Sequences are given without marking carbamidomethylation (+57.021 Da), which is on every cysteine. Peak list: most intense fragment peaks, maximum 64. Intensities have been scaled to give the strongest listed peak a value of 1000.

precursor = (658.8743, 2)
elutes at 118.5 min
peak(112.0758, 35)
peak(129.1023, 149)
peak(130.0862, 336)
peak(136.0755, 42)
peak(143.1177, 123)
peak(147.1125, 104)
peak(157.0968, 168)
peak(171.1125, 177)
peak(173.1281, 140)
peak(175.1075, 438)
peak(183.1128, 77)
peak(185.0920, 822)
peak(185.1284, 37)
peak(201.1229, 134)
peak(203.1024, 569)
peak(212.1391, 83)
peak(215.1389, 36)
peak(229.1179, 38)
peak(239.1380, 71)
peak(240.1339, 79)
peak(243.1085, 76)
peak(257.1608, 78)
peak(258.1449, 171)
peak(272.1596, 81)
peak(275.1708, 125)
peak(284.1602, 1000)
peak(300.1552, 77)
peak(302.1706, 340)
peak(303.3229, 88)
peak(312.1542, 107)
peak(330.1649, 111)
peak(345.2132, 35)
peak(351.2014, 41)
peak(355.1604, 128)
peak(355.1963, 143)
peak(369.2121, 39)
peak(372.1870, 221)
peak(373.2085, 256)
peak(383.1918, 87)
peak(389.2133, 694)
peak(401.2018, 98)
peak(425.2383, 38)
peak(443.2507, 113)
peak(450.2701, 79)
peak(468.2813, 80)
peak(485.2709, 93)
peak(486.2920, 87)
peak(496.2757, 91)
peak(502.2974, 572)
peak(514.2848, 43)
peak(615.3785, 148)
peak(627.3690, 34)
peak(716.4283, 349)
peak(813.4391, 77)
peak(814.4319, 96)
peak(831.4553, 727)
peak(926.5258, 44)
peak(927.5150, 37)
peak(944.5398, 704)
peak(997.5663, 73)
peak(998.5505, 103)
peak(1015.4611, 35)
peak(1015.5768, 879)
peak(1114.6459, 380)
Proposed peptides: {"TTVALDTILNQK": "99%"}
Modified residues: none; Molecular formula: C57H101N15O20; Theoretical neutral mass: 1315.7347 Da; Error: -0.5 ppm; Intensity explained: 91%; Protein: ATP synthase subunit alpha (atpA, B9L7Y5); Location: 173-184; Residues whose order the peaks leave open: none
Interpreted peaks: 147.1125 -> y1, 275.1708 -> y2, 389.2133 -> y3, 502.2974 -> y4, 615.3785 -> y5, 716.4283 -> y6, 831.4553 -> y7, 944.5398 -> y8, 1015.5768 -> y9, 1114.6459 -> y10, 203.1024 -> b2, 302.1706 -> b3, 373.2085 -> b4, 486.2920 -> b5, 129.1023 -> y1-H2O, 130.0862 -> y1-NH3, 257.1608 -> y2-H2O, 258.1449 -> y2-NH3, 372.1870 -> y3-NH3, 485.2709 -> y4-NH3, 813.4391 -> y7-H2O, 814.4319 -> y7-NH3, 926.5258 -> y8-H2O, 927.5150 -> y8-NH3, 997.5663 -> y9-H2O, 998.5505 -> y9-NH3, 185.0920 -> b2-H2O, 284.1602 -> b3-H2O, 355.1963 -> b4-H2O, 468.2813 -> b5-H2O, 175.1075 -> a2, 345.2132 -> a4, 143.1177 -> internal VA-CO, 171.1125 -> internal VA, 173.1281 -> internal TV-CO, 183.1128 -> internal TV-H2O, 185.1284 -> internal AL, 201.1229 -> internal TV, 215.1389 -> internal TI, 229.1179 -> internal LD, 243.1085 -> internal NQ, 272.1596 -> internal TVA, 300.1552 -> internal ALD, 312.1542 -> internal LDT-H2O, 330.1649 -> internal LDT, 401.2018 -> internal ALDT, 443.2507 -> internal LDTI

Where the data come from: organism=Nautilia sp. PV-1. Enzyme used for proteolysis: trypsin. The instrument in this experiment was Q Exactive HF.